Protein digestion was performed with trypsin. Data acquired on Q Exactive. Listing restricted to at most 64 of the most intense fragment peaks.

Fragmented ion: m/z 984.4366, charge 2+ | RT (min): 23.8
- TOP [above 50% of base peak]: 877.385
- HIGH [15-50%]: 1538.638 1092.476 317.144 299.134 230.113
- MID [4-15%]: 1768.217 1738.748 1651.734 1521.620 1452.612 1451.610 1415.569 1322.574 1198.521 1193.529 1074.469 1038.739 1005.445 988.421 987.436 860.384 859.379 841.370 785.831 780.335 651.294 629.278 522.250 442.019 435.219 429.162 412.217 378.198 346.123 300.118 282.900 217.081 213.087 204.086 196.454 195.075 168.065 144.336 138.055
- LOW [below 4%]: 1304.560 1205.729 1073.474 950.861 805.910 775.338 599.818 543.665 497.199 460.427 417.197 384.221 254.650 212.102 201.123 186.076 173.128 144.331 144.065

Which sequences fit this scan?
1) TQSISEETSQPEESGGSSK | near certain, 99%

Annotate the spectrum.
378.198: y4
435.219: y5 +G
522.250: y6 +S
651.294: y7 +E
780.335: y8 +E
877.385: y9 +P
1005.445: y10 +Q
1092.476: y11 +S
1193.529: y12 +T
1322.574: y13 +E
1451.610: y14 +E
1538.638: y15 +S
1651.734: y16 +I
1738.748: y17 +S
230.113: b2 +TQ
317.144: b3 +S
775.338: b7
987.436: y10-18
988.421: y10-17
1304.560: y13-18
1521.620: y15-17
212.102: b2-18
213.087: b2-17
299.134: b3-18
300.118: b3-17
412.217: b4-18
629.278: b6-17
1073.474: b10-18
1074.469: b10-17
173.128: SI-28 internal
201.123: SI internal
217.081: SE internal
346.123: SEE internal
417.197: SISE internal
1452.612: y14 M+1

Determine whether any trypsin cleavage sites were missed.
It has none.

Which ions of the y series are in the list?
y4, y5, y6, y7, y8, y9, y10, y11, y12, y13, y14, y15, y16 and y17.

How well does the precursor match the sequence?
The calculated m/z comes out at 984.4374, for an error of -0.9 ppm.